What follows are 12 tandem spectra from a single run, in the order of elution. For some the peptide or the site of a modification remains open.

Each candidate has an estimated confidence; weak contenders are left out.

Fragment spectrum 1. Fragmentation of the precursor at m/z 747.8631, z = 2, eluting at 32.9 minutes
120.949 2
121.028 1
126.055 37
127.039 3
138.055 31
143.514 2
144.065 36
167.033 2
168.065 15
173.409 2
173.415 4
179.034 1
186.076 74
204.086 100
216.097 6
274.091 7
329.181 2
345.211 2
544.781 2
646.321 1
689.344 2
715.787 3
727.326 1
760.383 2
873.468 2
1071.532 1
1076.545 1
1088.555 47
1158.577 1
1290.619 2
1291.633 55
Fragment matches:
y3 345.211
y6 689.344
y7 760.383
y8 873.468
b2 216.097
b3 329.181
b7-NH3 727.326
oxonium HexNAc fragment 138.055
oxonium HexNAc fragment 144.065
oxonium HexNAc-2H2O 168.065
oxonium HexNAc-H2O 186.076
oxonium HexNAc 204.086
Y0²⁺ 544.781
Y1²⁺ 646.321
Y0 1088.555
Y1 1291.633
Best match: SQLANTEPTK + O-linked sugar of composition HexNAc2 (+406.159 Da) (site open) [very likely, 90%]

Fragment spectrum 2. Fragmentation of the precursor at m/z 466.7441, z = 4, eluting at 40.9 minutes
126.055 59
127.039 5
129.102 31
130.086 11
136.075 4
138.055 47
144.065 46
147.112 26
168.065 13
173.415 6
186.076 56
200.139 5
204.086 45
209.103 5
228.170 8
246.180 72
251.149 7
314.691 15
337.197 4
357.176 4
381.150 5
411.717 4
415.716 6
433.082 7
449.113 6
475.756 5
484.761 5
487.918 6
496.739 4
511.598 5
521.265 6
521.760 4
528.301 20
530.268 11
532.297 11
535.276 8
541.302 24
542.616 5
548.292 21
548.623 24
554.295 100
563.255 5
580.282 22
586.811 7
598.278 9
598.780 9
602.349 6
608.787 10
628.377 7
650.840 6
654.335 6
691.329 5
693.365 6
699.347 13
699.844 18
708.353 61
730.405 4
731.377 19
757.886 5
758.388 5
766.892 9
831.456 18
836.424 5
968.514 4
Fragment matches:
y1 147.112
y2 246.180
y5 602.349
y6 730.405
y7 831.456
y8 968.514
y8²⁺ 484.761
y9²⁺ 541.302
y12²⁺ 731.377
y12³⁺ 487.918
y13²⁺ 766.892
y13³⁺ 511.598
b2 200.139
b3 337.197
b5 580.282
b6 693.365
b7²⁺ 415.716
b9²⁺ 530.268
b10²⁺ 586.811
b11²⁺ 650.840
b12²⁺ 708.353
b13²⁺ 757.886
y1-H2O 129.102
y1-NH3 130.086
y2-H2O 228.170
y8-H2O²⁺ 475.756
y9-H2O²⁺ 532.297
y11-NH3²⁺ 654.335
b5-NH3 563.255
b9-H2O²⁺ 521.265
b9-NH3²⁺ 521.760
b12-H2O²⁺ 699.347
b12-NH3²⁺ 699.844
oxonium HexNAc fragment 138.055
oxonium HexNAc fragment 144.065
oxonium HexNAc-2H2O 168.065
oxonium HexNAc-H2O 186.076
oxonium HexNAc 204.086
Y0³⁺ 554.295
int. AH 209.103
int. IH 251.149
int. QDI 357.176
int. HQD 381.150
b13²⁺ iso1 758.388
Best match: KAHQDIHT[+203.0794]QLQDVK [very likely, 90%]
Chemical formula: C79H130N24O28
Error: -0.7 ppm
Explained intensity: 77%
Backbone bonds with an ion: 12 of 13

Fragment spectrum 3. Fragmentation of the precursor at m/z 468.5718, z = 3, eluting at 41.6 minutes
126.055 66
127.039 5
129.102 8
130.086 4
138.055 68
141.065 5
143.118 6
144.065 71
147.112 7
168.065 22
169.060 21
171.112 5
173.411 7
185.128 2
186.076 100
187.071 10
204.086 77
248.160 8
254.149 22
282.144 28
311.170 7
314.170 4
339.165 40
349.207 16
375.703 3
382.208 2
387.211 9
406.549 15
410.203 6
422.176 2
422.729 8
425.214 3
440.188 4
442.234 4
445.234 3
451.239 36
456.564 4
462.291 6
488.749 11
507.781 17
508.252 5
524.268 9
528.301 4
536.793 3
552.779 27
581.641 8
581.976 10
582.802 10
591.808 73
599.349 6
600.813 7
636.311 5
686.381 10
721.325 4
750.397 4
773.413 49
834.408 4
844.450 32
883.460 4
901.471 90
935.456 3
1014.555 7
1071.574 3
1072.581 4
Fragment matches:
y1 147.112
y2 248.160
y3 349.207
y4 462.291
y5 599.349
y6 686.381
y7 773.413
y7²⁺ 387.211
y8 844.450
y8²⁺ 422.729
y9 901.471
y9²⁺ 451.239
y10 1014.555
y10²⁺ 507.781
y11 1071.574
b2 187.071
y1-H2O 129.102
y1-NH3 130.086
y9-H2O 883.460
y9-H2O²⁺ 442.234
b2-H2O 169.060
b3-H2O 282.144
b4-H2O 339.165
b5-H2O 410.203
b8-H2O 721.325
b9-H2O 834.408
b10-H2O 935.456
oxonium HexNAc fragment 138.055
oxonium HexNAc fragment 144.065
oxonium HexNAc-2H2O 168.065
oxonium HexNAc-H2O 186.076
oxonium HexNAc 204.086
Y0²⁺ 600.813
int. GL-CO 143.118
int. GL 171.112
int. SSHI 425.214
y11 iso1 1072.581
Best match: EGLGASSHITTK with O-linked sugar of composition HexNAc1 (+203.079 Da); the site is not settled [very likely, 90%]

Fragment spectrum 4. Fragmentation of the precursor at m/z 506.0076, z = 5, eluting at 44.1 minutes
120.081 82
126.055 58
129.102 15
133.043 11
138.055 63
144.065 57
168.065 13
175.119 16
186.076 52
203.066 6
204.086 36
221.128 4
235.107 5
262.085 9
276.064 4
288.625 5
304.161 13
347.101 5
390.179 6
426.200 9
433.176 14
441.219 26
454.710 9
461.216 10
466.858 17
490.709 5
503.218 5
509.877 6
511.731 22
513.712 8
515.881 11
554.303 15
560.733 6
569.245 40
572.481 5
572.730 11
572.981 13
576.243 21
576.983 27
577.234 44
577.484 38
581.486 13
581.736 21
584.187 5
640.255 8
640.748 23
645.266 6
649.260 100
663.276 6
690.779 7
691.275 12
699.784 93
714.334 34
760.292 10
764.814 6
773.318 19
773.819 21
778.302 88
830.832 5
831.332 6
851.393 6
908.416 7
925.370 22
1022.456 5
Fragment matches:
y1 175.119
y2 304.161
y3 441.219
y4 554.303
y5 714.334
y6 851.393
y6²⁺ 426.200
y7 908.416
y7²⁺ 454.710
y8 1022.456
y8²⁺ 511.731
y9²⁺ 569.245
y10²⁺ 649.260
y10³⁺ 433.176
y11²⁺ 699.784
y11³⁺ 466.858
y12²⁺ 773.318
y12³⁺ 515.881
y13²⁺ 830.832
b3 390.179
b4 461.216
b5 576.243
b5²⁺ 288.625
b6 663.276
b7 778.302
b8 925.370
b9²⁺ 513.712
y8-NH3²⁺ 503.218
y9-NH3²⁺ 560.733
y10-H2O²⁺ 640.255
y10-NH3²⁺ 640.748
y11-H2O²⁺ 690.779
y11-NH3²⁺ 691.275
b7-H2O 760.292
oxonium HexNAc fragment 138.055
oxonium HexNAc fragment 144.065
oxonium HexNAc-2H2O 168.065
oxonium HexNAc-H2O 186.076
oxonium HexNAc 204.086
Y0⁴⁺ 581.486
int. DS 203.066
int. TC[+57.0215] 262.085
int. C[+57.0215]D 276.064
int. C[+57.0215]AD 347.101
imm(F) 120.081
imm(C(cam)) 133.043
Y0⁴⁺ iso1 581.736
y12²⁺ iso1 773.819
y13²⁺ iso1 831.332
Best match: KTC[+57.0215]ADSDFTC[+57.0215]DNGHC[+57.0215]IHER with O-linked sugar of composition HexNAc1 (+203.079 Da); the site is not settled [very likely, 90%]

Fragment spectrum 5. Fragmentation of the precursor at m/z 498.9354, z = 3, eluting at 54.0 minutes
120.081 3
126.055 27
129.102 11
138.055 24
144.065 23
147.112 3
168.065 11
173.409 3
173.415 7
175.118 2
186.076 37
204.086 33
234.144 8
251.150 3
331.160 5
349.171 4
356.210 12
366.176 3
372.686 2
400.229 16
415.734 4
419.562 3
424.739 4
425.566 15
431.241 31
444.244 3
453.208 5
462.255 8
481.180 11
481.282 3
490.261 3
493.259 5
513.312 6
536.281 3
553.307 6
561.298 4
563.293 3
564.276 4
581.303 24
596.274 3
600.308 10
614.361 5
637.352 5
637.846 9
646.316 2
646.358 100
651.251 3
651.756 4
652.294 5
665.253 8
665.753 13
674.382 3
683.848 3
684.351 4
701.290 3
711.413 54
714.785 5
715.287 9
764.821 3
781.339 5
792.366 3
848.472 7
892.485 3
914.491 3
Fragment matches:
y1 175.118
y4 400.229
y5 513.312
y6 614.361
y7 711.413
y7²⁺ 356.210
y8 848.472
y8²⁺ 424.739
y9²⁺ 481.282
b3 331.160
b4 444.244
b5 581.303
b8 892.485
y8-H2O²⁺ 415.734
b5-H2O 563.293
b5-NH3 564.276
a5 553.307
oxonium HexNAc fragment 138.055
oxonium HexNAc fragment 144.065
oxonium HexNAc-2H2O 168.065
oxonium HexNAc-H2O 186.076
oxonium HexNAc 204.086
Y0³⁺ 431.241
Y0²⁺ 646.358
int. LH 251.150
int. DLH 366.176
int. SDLH 453.208
Best match: KSDLHPTLPAGR with O-linked sugar of composition HexNAc1 (+203.079 Da) (unlocalised) [very likely, 90%]

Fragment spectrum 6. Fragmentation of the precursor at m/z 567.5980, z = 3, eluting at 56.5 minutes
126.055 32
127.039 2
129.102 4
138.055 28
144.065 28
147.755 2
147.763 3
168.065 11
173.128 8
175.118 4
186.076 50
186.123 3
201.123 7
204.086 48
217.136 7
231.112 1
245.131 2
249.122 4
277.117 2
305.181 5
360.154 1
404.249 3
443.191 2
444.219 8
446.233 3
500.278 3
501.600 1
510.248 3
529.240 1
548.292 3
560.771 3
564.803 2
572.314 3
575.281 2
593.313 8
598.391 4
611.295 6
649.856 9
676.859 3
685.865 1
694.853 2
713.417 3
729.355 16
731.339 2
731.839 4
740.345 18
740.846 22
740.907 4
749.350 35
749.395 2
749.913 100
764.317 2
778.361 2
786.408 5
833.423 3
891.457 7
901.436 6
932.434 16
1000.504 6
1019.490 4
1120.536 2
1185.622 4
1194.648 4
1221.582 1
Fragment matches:
y1 175.118
y4 444.219
y5 572.314
y7 833.423
y9 1019.490
y9²⁺ 510.248
y10 1120.536
y10²⁺ 560.771
y11 1221.582
y11²⁺ 611.295
b2 277.117
b3-H2O 360.154
a2 249.122
oxonium HexNAc fragment 138.055
oxonium HexNAc fragment 144.065
oxonium HexNAc-2H2O 168.065
oxonium HexNAc-H2O 186.076
oxonium HexNAc 204.086
Y0²⁺ 749.350
int. KG 186.123
Best match: EFTTGENFKGPDR with O-linked sugar of composition HexNAc1 (+203.079 Da); the site is not settled [very likely, 90%]

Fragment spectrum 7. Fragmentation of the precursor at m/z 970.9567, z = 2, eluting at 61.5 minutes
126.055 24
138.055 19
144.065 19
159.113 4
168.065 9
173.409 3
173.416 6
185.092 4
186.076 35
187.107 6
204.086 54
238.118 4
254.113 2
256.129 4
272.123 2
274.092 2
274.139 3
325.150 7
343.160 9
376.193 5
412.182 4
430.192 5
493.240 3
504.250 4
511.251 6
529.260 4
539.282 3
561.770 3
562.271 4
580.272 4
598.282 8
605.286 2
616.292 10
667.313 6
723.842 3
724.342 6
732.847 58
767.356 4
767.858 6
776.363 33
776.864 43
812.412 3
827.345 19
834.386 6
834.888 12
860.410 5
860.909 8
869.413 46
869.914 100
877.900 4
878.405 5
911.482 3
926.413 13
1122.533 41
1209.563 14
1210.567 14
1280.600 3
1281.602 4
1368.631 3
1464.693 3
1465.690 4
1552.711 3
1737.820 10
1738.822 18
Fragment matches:
y3 376.193
y4 504.250
y5 667.313
y6 827.345
y7 926.413
y9 1122.533
y9²⁺ 561.770
y10 1209.563
y10²⁺ 605.286
y11 1280.600
y13 1464.693
y13²⁺ 732.847
y14²⁺ 776.363
b2 187.107
b3 274.139
b6 529.260
b7 616.292
b9 812.412
b10 911.482
y13-H2O²⁺ 723.842
y14-H2O²⁺ 767.356
b3-H2O 256.129
b6-H2O 511.251
b7-H2O 598.282
a2 159.113
oxonium HexNAc fragment 138.055
oxonium HexNAc fragment 144.065
oxonium HexNAc-2H2O 168.065
oxonium HexNAc-H2O 186.076
oxonium HexNAc 204.086
Y0²⁺ 869.413
Y0 1737.820
int. SP 185.092
int. SPS-H2O 254.113
int. SPS 272.123
int. SPSA 343.160
int. PSASPV 539.282
y9²⁺ iso1 562.271
y13-H2O²⁺ iso1 724.342
y14-H2O²⁺ iso1 767.858
y14²⁺ iso1 776.864
y10 iso1 1210.567
y11 iso1 1281.602
y13 iso1 1465.690
Y0 iso1 1738.822
Best match: SVSPSASPVVC[+57.0215]YQSNR + O-linked sugar of composition HexNAc1 (+203.079 Da) (site open) [very likely, 90%]

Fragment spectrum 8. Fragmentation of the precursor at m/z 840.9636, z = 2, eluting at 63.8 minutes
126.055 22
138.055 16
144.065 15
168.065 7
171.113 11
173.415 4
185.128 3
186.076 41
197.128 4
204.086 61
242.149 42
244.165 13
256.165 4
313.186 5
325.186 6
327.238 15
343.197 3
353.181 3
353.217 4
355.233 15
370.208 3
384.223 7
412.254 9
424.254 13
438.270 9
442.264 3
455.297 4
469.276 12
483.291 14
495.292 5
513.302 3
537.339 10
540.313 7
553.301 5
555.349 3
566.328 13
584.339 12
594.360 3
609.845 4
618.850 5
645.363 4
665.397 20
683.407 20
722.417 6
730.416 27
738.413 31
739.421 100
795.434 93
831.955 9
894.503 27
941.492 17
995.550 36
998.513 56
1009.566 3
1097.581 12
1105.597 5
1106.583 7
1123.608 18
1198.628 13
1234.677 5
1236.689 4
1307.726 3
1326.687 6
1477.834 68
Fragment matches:
y2 244.165
y4 412.254
y5 469.276
y6 540.313
y8 738.413
y9 795.434
y10 894.503
y11 995.550
y12 1123.608
y13 1236.689
y13²⁺ 618.850
y14 1307.726
b2 171.113
b3 242.149
b4 355.233
b5 483.291
b6 584.339
b7 683.407
b11 1009.566
b14 1234.677
y12-H2O 1105.597
y12-NH3 1106.583
y12-H2O²⁺ 553.301
y13-H2O²⁺ 609.845
y14-H2O²⁺ 645.363
b6-H2O 566.328
b7-H2O 665.397
b8-H2O 722.417
a4 327.238
a5 455.297
oxonium HexNAc fragment 138.055
oxonium HexNAc fragment 144.065
oxonium HexNAc-2H2O 168.065
oxonium HexNAc-H2O 186.076
oxonium HexNAc 204.086
Y0²⁺ 739.421
Y0 1477.834
int. AL 185.128
int. AAL 256.165
int. ALQ 313.186
int. LQT-H2O 325.186
int. LQT 343.197
int. AALQ 384.223
int. LQTV 442.264
Best match: VAALQTVGPTAGPAPK + O-linked sugar of composition HexNAc1 (+203.079 Da) (site open) [very likely, 90%]

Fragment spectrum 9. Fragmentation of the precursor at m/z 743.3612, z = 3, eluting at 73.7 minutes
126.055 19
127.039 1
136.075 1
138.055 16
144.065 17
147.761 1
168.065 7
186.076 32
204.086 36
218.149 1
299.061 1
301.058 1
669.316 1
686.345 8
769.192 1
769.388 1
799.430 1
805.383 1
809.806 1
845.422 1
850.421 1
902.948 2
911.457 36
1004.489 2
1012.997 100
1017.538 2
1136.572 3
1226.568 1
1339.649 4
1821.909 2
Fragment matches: -
Best match: not identified

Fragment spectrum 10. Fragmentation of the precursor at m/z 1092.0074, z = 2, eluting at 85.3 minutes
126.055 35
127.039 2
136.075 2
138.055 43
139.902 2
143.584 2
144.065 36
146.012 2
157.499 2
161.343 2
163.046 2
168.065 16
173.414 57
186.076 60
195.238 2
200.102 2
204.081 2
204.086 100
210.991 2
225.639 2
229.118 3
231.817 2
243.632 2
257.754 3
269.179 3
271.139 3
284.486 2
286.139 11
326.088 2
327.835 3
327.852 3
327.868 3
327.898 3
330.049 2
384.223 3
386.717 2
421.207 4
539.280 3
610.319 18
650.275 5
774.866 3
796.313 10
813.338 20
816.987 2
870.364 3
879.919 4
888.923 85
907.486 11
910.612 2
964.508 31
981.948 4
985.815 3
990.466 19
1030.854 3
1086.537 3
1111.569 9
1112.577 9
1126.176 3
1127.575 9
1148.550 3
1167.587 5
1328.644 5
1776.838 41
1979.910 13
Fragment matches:
y4 539.280
y5 610.319
y8 907.486
y9 964.508
y10 1127.575
y12 1328.644
y14²⁺ 774.866
b2 229.118
b3 286.139
b6 650.275
b7 813.338
b8 870.364
b7-NH3 796.313
oxonium HexNAc fragment 138.055
oxonium HexNAc fragment 144.065
oxonium HexNAc-2H2O 168.065
oxonium HexNAc-H2O 186.076
oxonium HexNAc 204.086
Y0²⁺ 888.923
Y1²⁺ 990.466
Y0 1776.838
Y1 1979.910
int. LGYS 421.207
imm(Y) 136.075
Best match: DLGYSNYGPSIAYQTK + O-linked sugar of composition HexNAc2 (+406.159 Da) (site open) [very likely, 90%]

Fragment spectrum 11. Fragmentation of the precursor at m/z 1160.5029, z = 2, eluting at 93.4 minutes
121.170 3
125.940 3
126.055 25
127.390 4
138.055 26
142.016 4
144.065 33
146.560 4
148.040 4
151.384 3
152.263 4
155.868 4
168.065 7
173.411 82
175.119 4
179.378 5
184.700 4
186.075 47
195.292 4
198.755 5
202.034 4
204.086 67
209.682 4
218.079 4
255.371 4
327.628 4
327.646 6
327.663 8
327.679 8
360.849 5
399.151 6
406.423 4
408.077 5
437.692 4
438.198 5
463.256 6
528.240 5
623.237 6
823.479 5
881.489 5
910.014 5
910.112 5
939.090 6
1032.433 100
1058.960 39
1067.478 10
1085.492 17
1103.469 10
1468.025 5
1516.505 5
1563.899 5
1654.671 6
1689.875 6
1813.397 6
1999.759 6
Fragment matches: -
Best match: no peptide assigned

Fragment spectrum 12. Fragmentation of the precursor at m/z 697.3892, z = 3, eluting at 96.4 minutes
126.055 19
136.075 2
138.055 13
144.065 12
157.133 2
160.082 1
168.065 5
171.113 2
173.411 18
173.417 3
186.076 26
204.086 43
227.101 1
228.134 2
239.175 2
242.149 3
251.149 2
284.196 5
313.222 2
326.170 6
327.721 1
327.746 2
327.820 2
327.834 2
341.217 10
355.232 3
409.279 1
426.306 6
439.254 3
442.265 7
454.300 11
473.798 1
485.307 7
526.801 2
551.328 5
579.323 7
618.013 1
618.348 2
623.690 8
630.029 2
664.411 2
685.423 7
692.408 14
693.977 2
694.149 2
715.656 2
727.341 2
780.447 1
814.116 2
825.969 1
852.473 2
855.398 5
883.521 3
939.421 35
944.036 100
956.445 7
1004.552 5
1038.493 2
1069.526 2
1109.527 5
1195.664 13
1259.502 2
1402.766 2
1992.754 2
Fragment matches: -
Best match: none found

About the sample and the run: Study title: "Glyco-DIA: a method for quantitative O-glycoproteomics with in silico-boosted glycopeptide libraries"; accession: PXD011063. Sample from Homo sapiens. Sample conditions: material: cells; extract: tryptic digest, VVA lectin enrichment (Tn glycopeptides). Enzymatic digestion was performed using trypsin. Tandem mass spectra were obtained on Orbitrap Fusion by means of HCD fragmentation.